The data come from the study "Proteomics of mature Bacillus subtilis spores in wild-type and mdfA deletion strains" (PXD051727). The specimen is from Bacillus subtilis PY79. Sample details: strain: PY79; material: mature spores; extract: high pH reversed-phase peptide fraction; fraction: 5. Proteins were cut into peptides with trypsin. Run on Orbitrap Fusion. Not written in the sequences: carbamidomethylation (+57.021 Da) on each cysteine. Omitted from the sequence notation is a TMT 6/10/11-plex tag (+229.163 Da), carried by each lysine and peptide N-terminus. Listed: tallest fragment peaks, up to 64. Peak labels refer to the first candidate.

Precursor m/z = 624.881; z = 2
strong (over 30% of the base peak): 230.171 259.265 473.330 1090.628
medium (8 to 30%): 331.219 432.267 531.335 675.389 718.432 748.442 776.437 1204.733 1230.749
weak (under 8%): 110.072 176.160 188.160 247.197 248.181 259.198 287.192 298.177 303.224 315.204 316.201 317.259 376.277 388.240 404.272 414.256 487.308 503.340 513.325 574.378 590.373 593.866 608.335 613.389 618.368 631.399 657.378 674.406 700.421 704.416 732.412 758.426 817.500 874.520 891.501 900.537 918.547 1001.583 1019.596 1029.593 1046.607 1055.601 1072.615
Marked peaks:
473.33 y2
230.17 whole tag
776.44 b6
718.43 y5
432.27 b2
748.44 a6
331.22 b1
675.39 b5
531.34 b3
918.55 y7
631.40 y4
618.37 b4
376.28 y1
503.34 a3
817.50 y6
303.22 a1
574.38 y3
404.27 a2
316.20 y4++
414.26 b2-H2O
758.43 b6-H2O
700.42 y5-H2O
900.54 y7-H2O
513.33 b3-H2O
613.39 y4-H2O
590.37 a4
657.38 b5-H2O
ID: TTVSGTPK, near certain
Chemical formula: C49[13C]8H99N11[15N]2O17
Share of listed intensity explained: 49%
Backbone bonds with an ion: 7 of 7
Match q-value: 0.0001
Organism: Bacillus subtilis
Measured neutral mass: 1247.747 Da
Order not shown by the fragments: none